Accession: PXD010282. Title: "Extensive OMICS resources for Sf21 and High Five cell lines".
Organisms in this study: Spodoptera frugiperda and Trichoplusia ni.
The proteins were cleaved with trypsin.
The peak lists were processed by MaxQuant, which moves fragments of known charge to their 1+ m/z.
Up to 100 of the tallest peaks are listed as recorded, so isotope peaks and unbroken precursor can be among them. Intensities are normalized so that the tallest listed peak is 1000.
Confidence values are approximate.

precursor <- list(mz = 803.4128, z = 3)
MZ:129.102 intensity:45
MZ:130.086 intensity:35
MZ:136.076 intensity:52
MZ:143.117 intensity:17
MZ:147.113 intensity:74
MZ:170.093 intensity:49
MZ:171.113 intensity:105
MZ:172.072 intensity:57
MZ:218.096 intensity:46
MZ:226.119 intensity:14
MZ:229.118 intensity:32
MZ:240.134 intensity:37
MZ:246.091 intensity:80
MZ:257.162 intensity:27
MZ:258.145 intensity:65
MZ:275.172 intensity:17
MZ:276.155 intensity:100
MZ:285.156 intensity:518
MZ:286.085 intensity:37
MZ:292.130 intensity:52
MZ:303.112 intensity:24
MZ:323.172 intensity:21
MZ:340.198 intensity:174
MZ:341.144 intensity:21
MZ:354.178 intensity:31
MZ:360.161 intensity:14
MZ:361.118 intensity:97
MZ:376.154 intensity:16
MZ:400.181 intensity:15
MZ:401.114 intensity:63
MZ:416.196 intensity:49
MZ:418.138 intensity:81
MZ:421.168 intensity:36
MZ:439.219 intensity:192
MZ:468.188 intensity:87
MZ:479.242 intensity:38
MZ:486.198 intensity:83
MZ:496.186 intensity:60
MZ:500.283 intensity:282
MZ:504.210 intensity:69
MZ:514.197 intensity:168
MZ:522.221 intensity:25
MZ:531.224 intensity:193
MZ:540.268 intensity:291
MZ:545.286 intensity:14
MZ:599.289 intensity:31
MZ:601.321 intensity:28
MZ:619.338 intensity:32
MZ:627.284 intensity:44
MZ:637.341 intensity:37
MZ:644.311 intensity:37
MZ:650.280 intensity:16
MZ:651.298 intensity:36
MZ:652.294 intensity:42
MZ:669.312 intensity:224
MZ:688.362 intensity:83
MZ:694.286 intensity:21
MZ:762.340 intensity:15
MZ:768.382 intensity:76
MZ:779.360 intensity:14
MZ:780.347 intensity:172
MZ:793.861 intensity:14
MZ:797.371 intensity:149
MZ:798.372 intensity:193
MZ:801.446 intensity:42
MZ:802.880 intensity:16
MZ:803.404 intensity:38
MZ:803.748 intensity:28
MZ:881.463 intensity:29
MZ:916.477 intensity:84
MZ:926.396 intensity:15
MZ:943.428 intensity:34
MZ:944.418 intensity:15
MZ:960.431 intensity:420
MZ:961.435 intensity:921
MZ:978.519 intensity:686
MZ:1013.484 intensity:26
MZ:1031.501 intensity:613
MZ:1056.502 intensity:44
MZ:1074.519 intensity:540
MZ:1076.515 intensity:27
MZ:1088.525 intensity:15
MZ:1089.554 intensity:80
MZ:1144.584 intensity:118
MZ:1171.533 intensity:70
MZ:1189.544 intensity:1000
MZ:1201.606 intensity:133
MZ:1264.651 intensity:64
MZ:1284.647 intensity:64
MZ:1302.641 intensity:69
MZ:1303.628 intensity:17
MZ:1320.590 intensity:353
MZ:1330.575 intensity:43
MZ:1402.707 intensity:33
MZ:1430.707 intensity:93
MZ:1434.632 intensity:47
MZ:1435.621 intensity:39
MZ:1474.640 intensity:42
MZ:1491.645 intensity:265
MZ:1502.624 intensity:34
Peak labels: 147.113 (y1+ +K), 275.172 (y2+ +Q), 637.341 (y5+ +HPQ), 768.382 (y6+ +M), 881.463 (y7+ +L), 978.519 (y8+ +P), 1264.651 (y11+ +GTQ), 500.283 (b4+), 688.362 (b6+ +TS), 801.446 (b7+ +I), 916.477 (b8+ +D), 1031.501 (b9+ +D), 1144.584 (b10+ +L), 1201.606 (b11+ +G), 1430.707 (b13+ +TQ), 129.102 (y1-H2O+), 130.086 (y1-NH3+), 257.162 (y2-H2O+), 258.145 (y2-NH3+), 1089.554 (y9-NH3+), 1013.484 (b9-H2O+), 1284.647 (b12-H2O+), 354.178 (int(PQQ)), 479.242 (int(PLMH))
Proposed peptides:
  LRETTSIDDLGTQPLMHPQQK, secure
Modified residues: none; Explained intensity: 26%; Backbone bonds with an ion: 13 of 20; From protein: Succinate dehydrogenase assembly factor 4, mitochondrial (LOC113493475, A0A7E5VGA6); Organism: Trichoplusia ni; Precursor neutral mass: 2407.217 Da; Residues whose order the peaks leave open: L1-T4, T5-S6, T12-Q13, H17-Q19